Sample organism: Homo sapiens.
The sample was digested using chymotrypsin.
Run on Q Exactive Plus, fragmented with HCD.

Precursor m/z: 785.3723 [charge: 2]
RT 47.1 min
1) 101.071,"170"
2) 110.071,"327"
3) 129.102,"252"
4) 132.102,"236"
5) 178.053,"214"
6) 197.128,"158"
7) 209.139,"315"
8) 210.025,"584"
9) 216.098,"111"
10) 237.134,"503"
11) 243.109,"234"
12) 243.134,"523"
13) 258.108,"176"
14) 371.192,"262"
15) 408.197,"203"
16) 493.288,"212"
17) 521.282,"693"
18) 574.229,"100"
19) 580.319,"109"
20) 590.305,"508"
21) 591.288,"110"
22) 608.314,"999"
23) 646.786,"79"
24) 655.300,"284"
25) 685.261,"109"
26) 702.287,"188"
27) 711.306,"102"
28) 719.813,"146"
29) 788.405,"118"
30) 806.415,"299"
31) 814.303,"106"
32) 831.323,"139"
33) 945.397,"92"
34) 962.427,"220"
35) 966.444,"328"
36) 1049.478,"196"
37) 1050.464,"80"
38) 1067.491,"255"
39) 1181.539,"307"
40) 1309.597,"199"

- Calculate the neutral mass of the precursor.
  The value is 1568.730 Da, the product of (m/z − 1.00728) and 2.

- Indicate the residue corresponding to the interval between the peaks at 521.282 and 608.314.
  Gap: 87.032 | Match: serine (S) | Residue mass: 87.032

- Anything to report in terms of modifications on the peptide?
  Affirmative: carbamidomethylation on C9.

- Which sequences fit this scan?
  HVGNISPTC[+57.0215]TNQEL
Chance of being right: 99%

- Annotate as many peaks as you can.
  101.071 is immonium Q, 110.071 is immonium H, 132.102 is y1, 209.139 is a2, 216.098 is internal-TN, 237.134 is b2, 243.109 is internal-NQ, 243.134 is y2-H2O, 258.108 is internal-QE, 371.192 is y3-H2O, 408.197 is b4, 493.288 is a5, 521.282 is b5, 574.229 is internal-PTC[+57.0215]TN, 580.319 is a6, 590.305 is b6-H2O, 591.288 is b6-NH3, 608.314 is b6, 646.786 is b12-NH3++, 655.300 is b12++, 702.287 is internal-PTC[+57.0215]TNQ, 711.306 is b13-NH3++, 788.405 is b8-H2O, 806.415 is b8, 945.397 is y8-NH3, 962.427 is y8, 966.444 is b9, 1049.478 is b10-H2O, 1050.464 is b10-NH3, 1067.491 is b10, 1181.539 is b11, 1309.597 is b12

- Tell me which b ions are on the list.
  b2, b4, b5, b6, b8, b9, b10, b11 and b12.

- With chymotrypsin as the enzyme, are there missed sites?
  None were missed.

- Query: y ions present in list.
  y1 and y8.

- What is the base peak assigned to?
  The ion b6 accounts for m/z 608.314: the first 6 residues (HVGNIS), charge 1+.